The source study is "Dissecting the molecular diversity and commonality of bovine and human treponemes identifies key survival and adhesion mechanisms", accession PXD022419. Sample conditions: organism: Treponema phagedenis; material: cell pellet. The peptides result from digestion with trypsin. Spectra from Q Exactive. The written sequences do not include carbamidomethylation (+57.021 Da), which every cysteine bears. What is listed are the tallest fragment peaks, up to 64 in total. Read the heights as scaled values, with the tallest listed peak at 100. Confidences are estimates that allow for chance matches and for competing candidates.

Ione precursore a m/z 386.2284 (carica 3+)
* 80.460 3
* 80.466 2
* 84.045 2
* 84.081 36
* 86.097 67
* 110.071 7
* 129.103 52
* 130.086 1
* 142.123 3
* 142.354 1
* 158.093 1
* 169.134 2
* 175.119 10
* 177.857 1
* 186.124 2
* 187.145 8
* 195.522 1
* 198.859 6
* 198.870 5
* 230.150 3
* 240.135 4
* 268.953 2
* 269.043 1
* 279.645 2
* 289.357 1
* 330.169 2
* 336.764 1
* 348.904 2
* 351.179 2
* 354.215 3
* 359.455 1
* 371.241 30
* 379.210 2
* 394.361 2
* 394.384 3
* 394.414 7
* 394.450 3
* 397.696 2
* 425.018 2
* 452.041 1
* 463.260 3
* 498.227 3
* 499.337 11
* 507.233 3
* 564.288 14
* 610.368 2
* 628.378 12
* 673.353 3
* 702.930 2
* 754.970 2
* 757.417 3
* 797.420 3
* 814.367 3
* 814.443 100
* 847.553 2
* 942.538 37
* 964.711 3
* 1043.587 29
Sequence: ITKGEEKPVR [99%]
Mods: none | Molecular formula: C50H89N15O16 | Calculated monoisotopic mass: 1155.6612 Da | Error: +1.9 ppm | Intensity explained: 70% | Backbone bonds with an ion: 8 of 9 | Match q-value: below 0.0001 | Precursor neutral mass: 1155.663 Da | Order not fixed by the main ion series: P8-V9
What each peak is: 84.045 = imm(E-H2O), 84.081 = imm(K-NH3), 86.097 = imm(L/I), 158.093 = y1-NH3, 175.119 = y1, 186.124 = y3^2+, 187.145 = a2, 230.150 = internal TK, 354.215 = y3-NH3, 371.241 = y3, 379.210 = y6^2+, 463.260 = y8-NH3^2+, 499.337 = y4, 610.368 = y5-H2O, 628.378 = y5, 757.417 = y6, 797.420 = y7-NH3, 814.443 = y7, 942.538 = y8, 1043.587 = y9